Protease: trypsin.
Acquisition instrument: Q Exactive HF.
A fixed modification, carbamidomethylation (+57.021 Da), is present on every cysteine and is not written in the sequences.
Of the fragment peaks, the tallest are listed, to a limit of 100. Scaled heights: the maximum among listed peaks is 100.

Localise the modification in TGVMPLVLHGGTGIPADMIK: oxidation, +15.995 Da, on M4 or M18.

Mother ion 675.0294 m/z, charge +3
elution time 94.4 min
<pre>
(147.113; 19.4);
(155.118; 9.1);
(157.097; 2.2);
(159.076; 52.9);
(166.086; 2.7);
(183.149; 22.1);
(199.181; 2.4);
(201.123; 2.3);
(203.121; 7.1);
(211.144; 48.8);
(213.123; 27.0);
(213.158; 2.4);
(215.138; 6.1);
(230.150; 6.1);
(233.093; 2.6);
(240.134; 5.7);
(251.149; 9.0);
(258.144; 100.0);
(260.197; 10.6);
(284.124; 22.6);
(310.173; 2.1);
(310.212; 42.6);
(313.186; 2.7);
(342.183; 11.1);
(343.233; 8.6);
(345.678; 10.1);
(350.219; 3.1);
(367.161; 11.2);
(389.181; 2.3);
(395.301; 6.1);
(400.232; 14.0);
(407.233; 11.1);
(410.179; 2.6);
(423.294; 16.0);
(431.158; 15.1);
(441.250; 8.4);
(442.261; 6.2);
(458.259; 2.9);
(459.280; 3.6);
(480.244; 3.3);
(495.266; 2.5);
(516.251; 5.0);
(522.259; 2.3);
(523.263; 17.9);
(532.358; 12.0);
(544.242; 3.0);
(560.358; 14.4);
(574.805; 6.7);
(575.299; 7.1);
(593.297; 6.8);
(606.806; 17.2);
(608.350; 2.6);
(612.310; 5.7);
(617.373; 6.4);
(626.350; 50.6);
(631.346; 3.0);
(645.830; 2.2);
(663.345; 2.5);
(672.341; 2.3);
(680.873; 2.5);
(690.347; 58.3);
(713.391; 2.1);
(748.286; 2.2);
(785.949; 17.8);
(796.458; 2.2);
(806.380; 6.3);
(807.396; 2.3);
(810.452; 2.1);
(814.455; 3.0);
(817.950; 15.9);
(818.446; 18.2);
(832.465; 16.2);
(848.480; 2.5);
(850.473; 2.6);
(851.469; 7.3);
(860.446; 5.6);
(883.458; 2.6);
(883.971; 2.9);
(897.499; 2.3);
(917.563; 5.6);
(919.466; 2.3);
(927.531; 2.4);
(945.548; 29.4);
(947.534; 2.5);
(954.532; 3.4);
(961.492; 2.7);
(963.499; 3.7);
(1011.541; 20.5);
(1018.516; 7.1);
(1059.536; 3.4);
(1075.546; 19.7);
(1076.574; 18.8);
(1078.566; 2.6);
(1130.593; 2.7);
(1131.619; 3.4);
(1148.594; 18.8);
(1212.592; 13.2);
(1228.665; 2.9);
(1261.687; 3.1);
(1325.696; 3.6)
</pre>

Ion evidence (y12^2+ at 606.806, y6 at 690.347 and y11 at 1075.546) fits M18, not M4. The modification is located at M18, i.e. TGVMPLVLHGGTGIPADM[+15.9949]IK.

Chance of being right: 0.99
Matched peaks:
147.113 y1
260.197 y2
407.233 y3
522.259 y4
593.297 y5
690.347 y6
345.678 y6^2+
860.446 y8
961.492 y9
1018.516 y10
1075.546 y11
1212.592 y12
606.806 y12^2+
1325.696 y13
663.345 y13^2+
817.950 y16^2+
883.458 y17^2+
159.076 b2
258.144 b3
389.181 b4
343.233 y3-CH4SO
458.259 y4-CH4SO
626.350 y6-CH4SO
672.341 y6-H2O
796.458 y8-CH4SO
897.499 y9-CH4SO
954.532 y10-CH4SO
1011.541 y11-CH4SO
1148.594 y12-CH4SO
574.805 y12-CH4SO^2+
1261.687 y13-CH4SO
631.346 y13-CH4SO^2+
785.949 y16-CH4SO^2+
851.469 y17-CH4SO^2+
240.134 b3-H2O
230.150 a3
284.124 internal PAD
310.212 internal PLV
342.183 internal MPL
350.219 internal VLH
423.294 internal PLVL
431.158 internal PADM[+15.9949]
441.250 internal VMPL
544.242 internal PADM[+15.9949]I
560.358 internal PLVLH
617.373 internal PLVLHG
575.299 y12-CH4SO^2+ M+1
818.446 y16^2+ M+1
883.971 y17^2+ M+1